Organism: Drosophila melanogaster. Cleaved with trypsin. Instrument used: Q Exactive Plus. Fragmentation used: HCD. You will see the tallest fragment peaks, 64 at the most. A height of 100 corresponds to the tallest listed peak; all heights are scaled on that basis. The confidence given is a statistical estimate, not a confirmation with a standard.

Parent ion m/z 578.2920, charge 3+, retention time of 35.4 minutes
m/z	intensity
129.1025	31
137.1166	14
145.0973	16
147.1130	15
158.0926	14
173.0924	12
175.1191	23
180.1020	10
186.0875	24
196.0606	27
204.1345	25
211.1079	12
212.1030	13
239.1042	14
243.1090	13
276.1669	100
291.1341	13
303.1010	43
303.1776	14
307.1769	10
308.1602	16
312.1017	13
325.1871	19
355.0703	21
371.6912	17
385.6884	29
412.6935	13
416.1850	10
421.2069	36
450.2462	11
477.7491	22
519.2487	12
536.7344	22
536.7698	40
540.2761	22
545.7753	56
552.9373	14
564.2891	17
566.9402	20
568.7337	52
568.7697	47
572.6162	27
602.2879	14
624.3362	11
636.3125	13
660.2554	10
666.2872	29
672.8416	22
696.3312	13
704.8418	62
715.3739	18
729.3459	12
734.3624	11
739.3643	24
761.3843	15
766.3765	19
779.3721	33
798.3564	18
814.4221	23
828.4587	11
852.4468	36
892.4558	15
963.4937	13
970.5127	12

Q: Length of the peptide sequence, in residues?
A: It contains 15 residues.

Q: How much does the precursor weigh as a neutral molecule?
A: It comes to 1731.854 Da, via (m/z − 1.00728) × 3.

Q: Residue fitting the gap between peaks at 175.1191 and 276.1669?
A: The step is 101.0478; threonine (T) has residue mass 101.0477 and matches it.

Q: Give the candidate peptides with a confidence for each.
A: NPIHNGHALLM(ox)QDTR
Estimated confidence: 0.99
Other possibilities: none found

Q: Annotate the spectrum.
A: 158.0926: y1-NH3+, 175.1191: y1+, 212.1030: b2+, 276.1669: y2+, 307.1769: b3-H2O+, 308.1602: b3-NH3+, 325.1871: b3+, 385.6884: b7++, 412.6935: b8-NH3++, 421.2069: b8++, 477.7491: b9++, 519.2487: y4+, 540.2761: y14+++, 572.6162: prec-NH3+++, 602.2879: y5-CH4SO+, 636.3125: y11++, 666.2872: y5+, 672.8416: y12-CH4SO++, 696.3312: y12-NH3++, 704.8418: y12++, 715.3739: y6-CH4SO+, 729.3459: b13++, 761.3843: y13++, 779.3721: y6+, 828.4587: y7-CH4SO+, 892.4558: y7+, 963.4937: y8+